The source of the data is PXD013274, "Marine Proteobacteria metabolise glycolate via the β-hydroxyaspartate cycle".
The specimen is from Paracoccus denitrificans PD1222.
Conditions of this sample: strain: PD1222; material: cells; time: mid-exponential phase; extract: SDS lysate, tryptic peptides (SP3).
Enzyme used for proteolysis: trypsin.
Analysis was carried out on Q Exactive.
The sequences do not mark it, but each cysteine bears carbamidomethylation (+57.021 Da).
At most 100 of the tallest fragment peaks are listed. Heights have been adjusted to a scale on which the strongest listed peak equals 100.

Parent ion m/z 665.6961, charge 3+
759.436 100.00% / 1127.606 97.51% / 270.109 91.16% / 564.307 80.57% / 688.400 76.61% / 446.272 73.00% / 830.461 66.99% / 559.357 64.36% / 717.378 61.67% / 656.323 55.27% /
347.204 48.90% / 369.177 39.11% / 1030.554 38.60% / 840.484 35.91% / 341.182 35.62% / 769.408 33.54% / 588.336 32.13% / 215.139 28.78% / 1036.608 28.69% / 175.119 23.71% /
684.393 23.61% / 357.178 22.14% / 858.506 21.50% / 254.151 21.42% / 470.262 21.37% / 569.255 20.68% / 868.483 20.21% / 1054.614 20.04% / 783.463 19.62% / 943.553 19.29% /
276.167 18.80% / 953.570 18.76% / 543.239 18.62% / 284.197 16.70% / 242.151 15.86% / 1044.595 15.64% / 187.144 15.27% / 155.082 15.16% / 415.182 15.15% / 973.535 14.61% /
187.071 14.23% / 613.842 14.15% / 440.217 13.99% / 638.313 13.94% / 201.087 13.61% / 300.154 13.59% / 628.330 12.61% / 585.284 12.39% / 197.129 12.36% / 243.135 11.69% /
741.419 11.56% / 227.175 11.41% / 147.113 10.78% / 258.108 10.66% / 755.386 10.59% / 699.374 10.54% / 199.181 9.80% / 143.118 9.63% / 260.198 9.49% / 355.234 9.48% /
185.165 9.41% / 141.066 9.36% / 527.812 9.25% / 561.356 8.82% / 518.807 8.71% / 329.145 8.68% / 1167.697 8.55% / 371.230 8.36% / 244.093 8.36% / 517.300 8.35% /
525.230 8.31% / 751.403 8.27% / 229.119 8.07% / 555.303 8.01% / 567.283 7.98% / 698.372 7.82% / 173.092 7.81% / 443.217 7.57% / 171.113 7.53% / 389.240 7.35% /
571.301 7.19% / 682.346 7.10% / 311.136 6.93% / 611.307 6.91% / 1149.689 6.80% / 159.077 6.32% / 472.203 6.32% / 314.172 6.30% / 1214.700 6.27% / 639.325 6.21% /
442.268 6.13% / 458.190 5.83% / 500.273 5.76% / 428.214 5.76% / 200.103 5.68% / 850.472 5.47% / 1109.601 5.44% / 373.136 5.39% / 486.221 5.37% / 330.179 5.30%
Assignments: 759.436 y7 | 1127.606 y11 | 270.109 internal PGD | 564.307 y11(2+) | 688.400 y6 | 446.272 y4 | 559.357 y5 | 656.323 b7 | 347.204 y3 | 369.177 internal VPGD | 1030.554 y10 | 769.408 b8 | 215.139 internal EI-CO | 175.119 y1 | 357.178 internal LDAG | 858.506 y8 | 254.151 internal VPG | 569.255 internal PGDVAE | 868.483 b9 | 276.167 y2 | 543.239 b6 | 284.197 internal GLI | 242.151 internal AGL | 155.082 internal PG | 415.182 b4 | 973.535 y9 | 187.071 b2 | 613.842 y12(2+) | 440.217 internal PGDVA | 638.313 b7-H2O | 201.087 internal AE | 300.154 b3 | 628.330 a7 | 197.129 internal VP | 243.135 internal EI | 741.419 y7-H2O | 227.175 internal LI | 199.181 internal LI-CO | 143.118 internal GL-CO | 355.234 internal AGLI | 244.093 internal DAG | 525.230 b6-H2O | 751.403 b8-H2O | 229.119 internal DL | 555.303 y11-H2O(2+) | 173.092 internal AT | 171.113 internal GL | 159.077 a2 | 314.172 internal AEI | 850.472 b9-H2O | 1109.601 y11-H2O | 486.221 b5 | 330.179 y3-NH3
Peptide candidates:
- ADLDAGLIVPGDVAEIVATR | near certain, 99%
Modified residues: none
Calculated monoisotopic mass: 1994.0684 Da
Precursor mass error: -1.0 ppm
Bond coverage: 18 of 19
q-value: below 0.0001
Residues whose order the peaks leave open: A1-D2
Another precursor seems to contribute: KLAEEIVGLTLLEAQELK (3+, m/z 666.39): 147.113 y1 | 260.198 y2 | 389.240 y3 | 442.268 b4 | 517.300 y4 | 588.336 y5 | 684.393 b6 | 717.378 y6 | 783.463 b7 | 830.461 y7 | 840.484 b8 | 943.553 y8 | 953.570 b9 | 1044.595 y9 | 1054.614 b10 | 1167.697 b11 | 1214.700 y11